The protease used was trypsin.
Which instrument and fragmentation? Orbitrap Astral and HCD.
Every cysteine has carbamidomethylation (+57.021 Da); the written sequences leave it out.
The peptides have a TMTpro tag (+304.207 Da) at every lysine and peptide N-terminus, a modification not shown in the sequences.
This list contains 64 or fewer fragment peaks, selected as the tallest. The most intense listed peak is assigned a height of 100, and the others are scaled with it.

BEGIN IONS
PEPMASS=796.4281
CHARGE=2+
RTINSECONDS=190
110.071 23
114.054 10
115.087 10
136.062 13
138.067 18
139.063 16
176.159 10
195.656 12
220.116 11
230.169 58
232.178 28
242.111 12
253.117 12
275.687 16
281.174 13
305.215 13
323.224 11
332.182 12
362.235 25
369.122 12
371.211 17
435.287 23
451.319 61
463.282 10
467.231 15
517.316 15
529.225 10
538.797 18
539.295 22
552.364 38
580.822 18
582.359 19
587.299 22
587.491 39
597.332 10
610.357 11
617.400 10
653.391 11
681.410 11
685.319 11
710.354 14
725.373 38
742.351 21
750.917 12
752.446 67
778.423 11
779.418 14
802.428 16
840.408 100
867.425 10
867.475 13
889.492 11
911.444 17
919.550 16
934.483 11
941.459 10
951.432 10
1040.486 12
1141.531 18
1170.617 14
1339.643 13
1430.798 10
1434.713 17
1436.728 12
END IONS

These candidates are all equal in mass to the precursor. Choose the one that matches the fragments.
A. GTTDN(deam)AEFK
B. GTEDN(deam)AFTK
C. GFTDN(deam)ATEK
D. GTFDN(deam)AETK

Answer: D
Matched b and y ions stand at 4 for A, 6 for B, 10 for C and 13 for D.

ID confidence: 0.99
Assigned peaks:
451.319: y1
552.364: y2
681.410: y3
752.446: y4
867.475: y5
362.235: b1
463.282: b2
610.357: b3
725.373: b4
840.408: b5
911.444: b6
1040.486: b7
1141.531: b8
435.287: a2
582.359: a3
305.215: tag ion